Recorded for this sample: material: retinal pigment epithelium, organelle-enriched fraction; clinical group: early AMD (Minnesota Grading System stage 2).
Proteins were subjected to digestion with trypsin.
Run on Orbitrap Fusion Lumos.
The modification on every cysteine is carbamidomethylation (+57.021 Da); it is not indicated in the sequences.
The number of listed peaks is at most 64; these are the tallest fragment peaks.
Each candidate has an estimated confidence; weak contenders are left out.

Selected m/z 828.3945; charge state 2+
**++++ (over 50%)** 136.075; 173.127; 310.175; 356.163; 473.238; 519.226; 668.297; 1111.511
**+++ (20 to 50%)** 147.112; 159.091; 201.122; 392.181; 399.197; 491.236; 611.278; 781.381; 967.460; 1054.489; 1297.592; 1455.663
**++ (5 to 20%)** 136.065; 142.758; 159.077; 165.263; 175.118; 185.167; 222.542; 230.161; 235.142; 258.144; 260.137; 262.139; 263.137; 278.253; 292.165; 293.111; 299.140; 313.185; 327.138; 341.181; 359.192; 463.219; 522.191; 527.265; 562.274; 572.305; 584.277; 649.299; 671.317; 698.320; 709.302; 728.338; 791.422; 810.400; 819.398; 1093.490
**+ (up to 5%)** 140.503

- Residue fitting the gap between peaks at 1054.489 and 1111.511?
  The observed gap, 57.022, agrees with the residue mass of glycine (G), 57.021.

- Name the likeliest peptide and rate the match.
  SLGTWGSWIGPDHDK (secure, 99%)

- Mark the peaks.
  147.11: y1; 159.08: GT internal; 159.09: imm(W); 173.13: a2; 201.12: b2; 258.14: b3; 262.14: y2; 341.18: b4-H2O; 359.19: b4; 399.20: y3; 527.27: b5-H2O; 584.28: b6-H2O; 611.28: y5; 649.30: y11++; 668.30: y6; 671.32: b7-H2O; 728.34: y13++; 781.38: y7; 967.46: y8; 1054.49: y9; 1111.51: y10; 1297.59: y11; 1455.66: y13

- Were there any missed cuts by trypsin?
  None.

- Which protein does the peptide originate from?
  Glucosidase 2 subunit beta (PRKCSH, P14314), residues 445 to 459.

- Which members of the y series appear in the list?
  y1, y2, y3, y5, y6, y7, y8, y9, y10, y11 and y13.

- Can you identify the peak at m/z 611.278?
  m/z 611.278 corresponds to y5, i.e. the last 5 residues (PDHDK), charge 1+.